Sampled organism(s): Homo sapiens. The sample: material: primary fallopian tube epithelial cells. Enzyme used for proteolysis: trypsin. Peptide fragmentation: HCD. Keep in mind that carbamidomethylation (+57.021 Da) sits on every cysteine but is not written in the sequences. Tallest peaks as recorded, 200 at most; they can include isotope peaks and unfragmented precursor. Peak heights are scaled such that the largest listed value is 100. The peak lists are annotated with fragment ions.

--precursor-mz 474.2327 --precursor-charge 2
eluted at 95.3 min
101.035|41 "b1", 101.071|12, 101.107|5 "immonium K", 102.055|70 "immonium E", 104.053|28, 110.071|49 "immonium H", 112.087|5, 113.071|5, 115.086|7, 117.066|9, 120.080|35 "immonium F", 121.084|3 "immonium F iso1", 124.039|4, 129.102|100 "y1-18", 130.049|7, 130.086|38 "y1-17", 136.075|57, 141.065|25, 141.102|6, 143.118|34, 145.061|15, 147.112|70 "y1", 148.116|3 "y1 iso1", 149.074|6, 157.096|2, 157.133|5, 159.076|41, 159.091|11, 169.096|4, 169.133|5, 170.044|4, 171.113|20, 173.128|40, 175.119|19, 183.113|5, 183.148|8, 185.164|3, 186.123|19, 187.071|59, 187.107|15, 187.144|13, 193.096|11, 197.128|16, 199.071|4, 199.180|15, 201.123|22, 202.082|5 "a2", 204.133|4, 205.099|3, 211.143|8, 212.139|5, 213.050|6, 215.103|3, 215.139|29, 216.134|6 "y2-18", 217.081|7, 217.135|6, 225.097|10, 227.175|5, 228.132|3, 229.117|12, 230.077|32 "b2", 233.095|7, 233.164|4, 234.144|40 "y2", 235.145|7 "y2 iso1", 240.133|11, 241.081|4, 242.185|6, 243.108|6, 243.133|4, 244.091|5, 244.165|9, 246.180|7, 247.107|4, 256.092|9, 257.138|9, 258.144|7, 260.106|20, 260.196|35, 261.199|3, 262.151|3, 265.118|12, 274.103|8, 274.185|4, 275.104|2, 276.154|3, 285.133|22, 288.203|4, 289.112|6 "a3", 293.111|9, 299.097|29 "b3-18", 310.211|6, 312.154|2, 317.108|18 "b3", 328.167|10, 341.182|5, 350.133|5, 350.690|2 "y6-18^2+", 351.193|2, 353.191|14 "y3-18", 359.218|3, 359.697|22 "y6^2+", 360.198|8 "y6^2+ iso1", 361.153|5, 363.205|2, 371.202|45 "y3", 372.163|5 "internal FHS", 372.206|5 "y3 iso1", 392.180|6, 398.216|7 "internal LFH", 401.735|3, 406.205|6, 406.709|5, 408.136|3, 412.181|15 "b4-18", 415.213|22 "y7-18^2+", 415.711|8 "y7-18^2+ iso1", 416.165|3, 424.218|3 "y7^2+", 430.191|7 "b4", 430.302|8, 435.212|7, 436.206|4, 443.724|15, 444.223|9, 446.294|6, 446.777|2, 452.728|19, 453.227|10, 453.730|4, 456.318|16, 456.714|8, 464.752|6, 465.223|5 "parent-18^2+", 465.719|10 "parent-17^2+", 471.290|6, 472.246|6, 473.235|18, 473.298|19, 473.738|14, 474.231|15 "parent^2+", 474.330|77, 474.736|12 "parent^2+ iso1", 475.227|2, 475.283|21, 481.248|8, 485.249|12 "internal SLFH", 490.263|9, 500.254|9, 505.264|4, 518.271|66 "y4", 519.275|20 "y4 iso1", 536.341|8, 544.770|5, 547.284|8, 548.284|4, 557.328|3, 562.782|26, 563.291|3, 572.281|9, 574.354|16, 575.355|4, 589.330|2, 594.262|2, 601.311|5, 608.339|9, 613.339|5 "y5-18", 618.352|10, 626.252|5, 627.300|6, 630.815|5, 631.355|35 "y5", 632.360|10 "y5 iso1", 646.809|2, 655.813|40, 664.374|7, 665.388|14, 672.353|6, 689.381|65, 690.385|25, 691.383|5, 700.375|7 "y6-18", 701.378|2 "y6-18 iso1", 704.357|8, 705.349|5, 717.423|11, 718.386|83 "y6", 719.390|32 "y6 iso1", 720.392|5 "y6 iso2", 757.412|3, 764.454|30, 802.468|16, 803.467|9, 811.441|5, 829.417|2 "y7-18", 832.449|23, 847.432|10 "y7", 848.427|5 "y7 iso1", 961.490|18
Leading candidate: [+43.0058]-GESLFHSK
Probability correct: 99%
Monoisotopic mass: 946.4508 Da
Mass error: +0.0 ppm
Share of listed intensity explained: 39%
Cleavages seen: 7 of 7
From protein: Epithelial cell adhesion molecule (EPCAM, P16422)
Protein positions: 222-229
Protein's organism: Homo sapiens
Residues whose order the peaks leave open: none